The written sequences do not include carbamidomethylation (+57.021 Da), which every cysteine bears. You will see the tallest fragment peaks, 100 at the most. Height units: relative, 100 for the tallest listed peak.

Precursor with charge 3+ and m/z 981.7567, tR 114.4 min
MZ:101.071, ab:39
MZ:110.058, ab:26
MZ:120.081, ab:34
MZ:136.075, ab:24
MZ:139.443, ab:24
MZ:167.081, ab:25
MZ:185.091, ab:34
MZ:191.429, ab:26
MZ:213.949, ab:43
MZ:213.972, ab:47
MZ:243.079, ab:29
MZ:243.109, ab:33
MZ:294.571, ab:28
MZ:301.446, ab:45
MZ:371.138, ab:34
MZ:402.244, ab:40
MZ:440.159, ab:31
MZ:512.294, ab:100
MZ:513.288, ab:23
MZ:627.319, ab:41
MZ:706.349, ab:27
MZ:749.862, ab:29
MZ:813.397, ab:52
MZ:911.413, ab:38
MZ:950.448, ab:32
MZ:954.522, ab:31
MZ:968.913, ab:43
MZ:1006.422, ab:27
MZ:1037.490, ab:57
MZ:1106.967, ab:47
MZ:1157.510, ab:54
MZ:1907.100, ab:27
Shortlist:
1. EMQNQTFQDCYSGGFLSHWDHLSR (confidence 0.90)
Precursor error: -0.6 ppm; Intensity explained: 51%; Order not shown by the fragments: E1-Q8, C10-Y11, G13-L16, H21-R24
Peaks accounted for:
imm(Q): 101.071
imm(F): 120.081
imm(Y): 136.075
b2-H2O+: 243.079
internal QN: 243.109
b3-H2O+: 371.138
y4+: 512.294
y5+: 627.319
y12++: 706.349
y13++: 749.862
y6+: 813.397
y15++: 911.413
y7+: 950.448
y16++: 968.913
y8+: 1037.490

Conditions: The sample material stems from Sus scrofa domesticus. Protease: trypsin. Note that the data were acquired on Q Exactive HF with HCD fragmentation.